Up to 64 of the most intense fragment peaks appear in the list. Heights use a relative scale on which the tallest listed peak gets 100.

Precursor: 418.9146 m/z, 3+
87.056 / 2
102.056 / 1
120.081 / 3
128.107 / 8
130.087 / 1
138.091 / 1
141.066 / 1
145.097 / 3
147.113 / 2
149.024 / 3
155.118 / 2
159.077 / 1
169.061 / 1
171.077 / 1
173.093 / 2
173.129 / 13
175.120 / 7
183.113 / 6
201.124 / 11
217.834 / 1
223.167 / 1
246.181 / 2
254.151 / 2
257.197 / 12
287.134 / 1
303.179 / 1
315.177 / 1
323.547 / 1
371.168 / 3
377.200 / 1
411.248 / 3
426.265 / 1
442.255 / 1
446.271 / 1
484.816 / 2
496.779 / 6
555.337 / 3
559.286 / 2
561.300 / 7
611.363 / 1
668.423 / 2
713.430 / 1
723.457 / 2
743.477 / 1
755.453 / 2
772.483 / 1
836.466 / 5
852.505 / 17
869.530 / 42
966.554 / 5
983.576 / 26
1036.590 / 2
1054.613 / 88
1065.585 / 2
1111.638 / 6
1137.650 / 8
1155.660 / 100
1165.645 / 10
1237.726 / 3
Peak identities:
m/z 87.06: Imm-N
m/z 145.10: TA-CO internal
m/z 173.09: TA internal
m/z 173.13: a2
m/z 175.12: y1
m/z 183.11: b2-H2O
m/z 201.12: b2
m/z 254.15: b3-H2O
m/z 287.13: TAN internal
m/z 303.18: y2
m/z 426.27: y7-H2O++
m/z 442.26: y3-NH3
m/z 555.34: y4-NH3
m/z 668.42: y5-NH3
m/z 755.45: y6-NH3
m/z 772.48: y6
m/z 852.51: y7-NH3
m/z 869.53: y7
m/z 966.55: y8-NH3
m/z 983.58: y8
m/z 1054.61: y9
m/z 1137.65: y10-H2O
m/z 1155.66: y10
Ranked matches:
1) VTANPSIIRQR, almost certain, 99%
PTMs: none | Calculated monoisotopic mass: 1253.7204 Da | Intensity explained: 77% | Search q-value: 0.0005 | Source protein: Alpha-N-acetylneuraminide alpha-2,8-sialyltransferase (ST8SIA1, Q92185) | Taxon: Homo sapiens | Precursor neutral mass: 1253.722 Da

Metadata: The sample under study is from Homo sapiens. Sample details: extract: MHC class I immunoprecipitated peptides. The peptides were measured without protease digestion. Acquisition was done on orbitrap.